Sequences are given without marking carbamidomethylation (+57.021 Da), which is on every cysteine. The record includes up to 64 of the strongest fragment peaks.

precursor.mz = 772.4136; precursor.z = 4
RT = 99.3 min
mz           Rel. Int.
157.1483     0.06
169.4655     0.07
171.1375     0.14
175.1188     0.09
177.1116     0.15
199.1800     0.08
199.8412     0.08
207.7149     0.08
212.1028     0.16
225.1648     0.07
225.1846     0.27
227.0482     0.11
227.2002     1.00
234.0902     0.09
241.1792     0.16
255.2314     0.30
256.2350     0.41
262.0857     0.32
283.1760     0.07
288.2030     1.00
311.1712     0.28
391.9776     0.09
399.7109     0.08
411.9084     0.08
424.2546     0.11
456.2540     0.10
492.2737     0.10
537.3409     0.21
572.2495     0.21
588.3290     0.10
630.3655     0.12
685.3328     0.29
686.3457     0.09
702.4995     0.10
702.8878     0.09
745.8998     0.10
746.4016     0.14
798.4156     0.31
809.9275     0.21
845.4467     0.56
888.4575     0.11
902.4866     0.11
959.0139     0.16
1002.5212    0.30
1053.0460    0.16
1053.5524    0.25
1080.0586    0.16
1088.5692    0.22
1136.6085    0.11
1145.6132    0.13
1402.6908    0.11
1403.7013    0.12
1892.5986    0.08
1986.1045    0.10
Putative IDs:
1. TCPNVLILATSNLAQSIDLAFVDRADIR - 99%
Mods: only the fixed ones | Monoisotopic mass: 3085.6230 Da | Mass error: +0.7 ppm | Bonds covered: 15 of 27 | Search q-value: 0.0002 | Source protein: LD24646p (pch2, Q8SX76) | Location: 282-309
Peak labels: 175.1188 -> y(1), 212.1028 -> int PN, 234.0902 -> a(2), 262.0857 -> b(2), 288.2030 -> y(2), 311.1712 -> int PNV, 424.2546 -> int PNVL, 456.2540 -> y(4)-H2O, 537.3409 -> int PNVLI, 572.2495 -> b(5), 588.3290 -> y(10)^2+, 630.3655 -> y(5), 685.3328 -> b(6), 745.8998 -> y(13)^2+, 746.4016 -> y(13)^2+ M+1, 798.4156 -> b(7), 809.9275 -> y(14)^2+, 845.4467 -> y(15)^2+, 959.0139 -> y(17)^2+, 1002.5212 -> y(18)^2+, 1053.0460 -> y(19)^2+, 1053.5524 -> y(19)^2+ M+1, 1080.0586 -> y(20)-NH3^2+, 1088.5692 -> y(20)^2+, 1136.6085 -> y(21)-NH3^2+

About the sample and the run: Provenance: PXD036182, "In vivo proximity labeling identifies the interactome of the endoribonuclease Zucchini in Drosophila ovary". The sample comes from Drosophila melanogaster. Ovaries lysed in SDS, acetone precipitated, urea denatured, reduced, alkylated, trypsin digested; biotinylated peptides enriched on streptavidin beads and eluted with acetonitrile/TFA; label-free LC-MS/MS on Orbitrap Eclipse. Conditions of this sample: material: ovary; extract: streptavidin-enriched biotinylated peptides. Digestion protease: trypsin. Setup: Orbitrap Eclipse, HCD.